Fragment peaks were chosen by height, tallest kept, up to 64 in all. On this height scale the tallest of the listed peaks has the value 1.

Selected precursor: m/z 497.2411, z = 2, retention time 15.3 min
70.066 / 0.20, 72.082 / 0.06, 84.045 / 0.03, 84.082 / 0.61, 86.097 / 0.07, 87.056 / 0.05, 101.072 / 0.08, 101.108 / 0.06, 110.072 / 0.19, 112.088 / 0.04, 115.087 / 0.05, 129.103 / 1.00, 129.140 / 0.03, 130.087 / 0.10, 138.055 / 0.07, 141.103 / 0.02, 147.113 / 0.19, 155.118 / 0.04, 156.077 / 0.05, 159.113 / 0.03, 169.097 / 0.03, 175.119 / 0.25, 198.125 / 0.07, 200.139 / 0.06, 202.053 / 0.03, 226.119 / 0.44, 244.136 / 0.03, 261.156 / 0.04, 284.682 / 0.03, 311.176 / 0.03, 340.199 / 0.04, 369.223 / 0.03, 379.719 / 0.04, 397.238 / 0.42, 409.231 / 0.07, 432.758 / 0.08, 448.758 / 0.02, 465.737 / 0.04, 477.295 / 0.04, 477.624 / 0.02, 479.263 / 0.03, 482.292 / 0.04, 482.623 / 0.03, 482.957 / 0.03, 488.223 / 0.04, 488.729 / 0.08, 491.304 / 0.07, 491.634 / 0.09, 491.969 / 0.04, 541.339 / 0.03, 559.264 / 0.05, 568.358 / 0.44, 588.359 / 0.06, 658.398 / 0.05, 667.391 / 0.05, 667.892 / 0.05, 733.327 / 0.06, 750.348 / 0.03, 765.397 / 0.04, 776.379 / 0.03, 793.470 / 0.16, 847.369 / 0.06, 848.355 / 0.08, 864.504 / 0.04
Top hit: SRWESSNK, high
Modifications: none; Formula: C41H64N14O15; Intensity explained: 37%; Bond coverage: 4 of 7
Peaks accounted for: {"imm E-H2O": 84.045, "imm K-NH3": 84.082, "imm N": 87.056, "imm K": 101.108, "imm R-NH3": 112.088, "y_1-H2O": 129.103, "y_1-NH3": 130.087, "y_1": 147.113, "y_2": 261.156, "precursor-NH3++": 488.729, "b_4": 559.264, "b_6": 733.327, "y_6": 750.348, "b_7": 847.369}

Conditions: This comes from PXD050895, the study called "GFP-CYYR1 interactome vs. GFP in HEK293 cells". Organism of origin: Homo sapiens. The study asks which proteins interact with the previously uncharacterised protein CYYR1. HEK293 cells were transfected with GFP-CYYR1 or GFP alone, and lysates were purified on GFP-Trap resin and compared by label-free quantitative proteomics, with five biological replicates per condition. Sample conditions: strain: HEK293; material: cell lysate; extract: GFP-Trap affinity pull-down. The enzyme used for digestion was trypsin. Spectra were recorded on Q Exactive HF-X using HCD fragmentation.